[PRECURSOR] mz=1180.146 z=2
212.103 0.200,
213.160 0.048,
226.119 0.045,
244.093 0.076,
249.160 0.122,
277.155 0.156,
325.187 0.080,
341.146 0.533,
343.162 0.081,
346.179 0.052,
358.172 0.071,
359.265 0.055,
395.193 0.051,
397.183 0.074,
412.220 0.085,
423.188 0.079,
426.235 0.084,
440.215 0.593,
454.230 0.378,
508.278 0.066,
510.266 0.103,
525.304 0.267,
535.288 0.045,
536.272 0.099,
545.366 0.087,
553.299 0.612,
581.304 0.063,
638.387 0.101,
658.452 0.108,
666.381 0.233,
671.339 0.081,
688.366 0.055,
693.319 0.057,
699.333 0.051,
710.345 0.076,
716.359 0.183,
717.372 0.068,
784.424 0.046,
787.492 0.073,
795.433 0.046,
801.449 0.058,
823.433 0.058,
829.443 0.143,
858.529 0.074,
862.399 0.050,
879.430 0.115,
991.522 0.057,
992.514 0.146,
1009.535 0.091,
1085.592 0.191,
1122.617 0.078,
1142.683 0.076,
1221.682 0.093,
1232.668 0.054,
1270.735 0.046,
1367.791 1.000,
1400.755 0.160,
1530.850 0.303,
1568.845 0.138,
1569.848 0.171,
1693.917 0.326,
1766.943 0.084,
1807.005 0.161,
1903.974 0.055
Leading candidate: LPNEVIYYPQGNIAELSVLVK - high, 99%
Calculated monoisotopic mass: 2358.2835 Da
Bonds covered: 13 of 20
Protein match: Soluble scavenger receptor cysteine-rich domain-containing protein SSC5D (LOC127367859, A0A8C4EB76)
Species: Dicentrarchus labrax
Residues the ladder does not order: L1-N3, G11-I13, S17-V18, L19-K21
Matched peaks:
359.265 → y3 +LVK
545.366 → y5 +SV
658.452 → y6 +L
787.492 → y7 +E
858.529 → y8 +A
1142.683 → y11 +GNI
1270.735 → y12 +Q
1367.791 → y13 +P
1530.850 → y14 +Y
1693.917 → y15 +Y
1807.005 → y16 +I
325.187 → b3 +LPN
454.230 → b4 +E
553.299 → b5 +V
666.381 → b6 +I
829.443 → b7 +Y
992.514 → b8 +Y
535.288 → b5-H2O
536.272 → b5-NH3
426.235 → a4
525.304 → a5
638.387 → a6
801.449 → a7
212.103 → int PN
213.160 → int VI
226.119 → int PQ
244.093 → int NE
341.146 → int PNE
343.162 → int NEV
397.183 → int PQGN
440.215 → int PNEV
510.266 → int PQGNI
581.304 → int PQGNIA
716.359 → int PNEVIY
Probable second peptide in the scan: YILSDPTPAPAFPLGVLTSENR, charge 2, m/z 1179.62; its peaks: b2 277.155, y10 1085.592, y11 1232.668, y13 1400.755, y15 1568.845, y17 1766.943

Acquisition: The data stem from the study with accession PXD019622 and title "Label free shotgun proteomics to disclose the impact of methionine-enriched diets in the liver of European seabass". Derived from Dicentrarchus labrax. The sample was digested using trypsin. These spectra were measured on Q Exactive.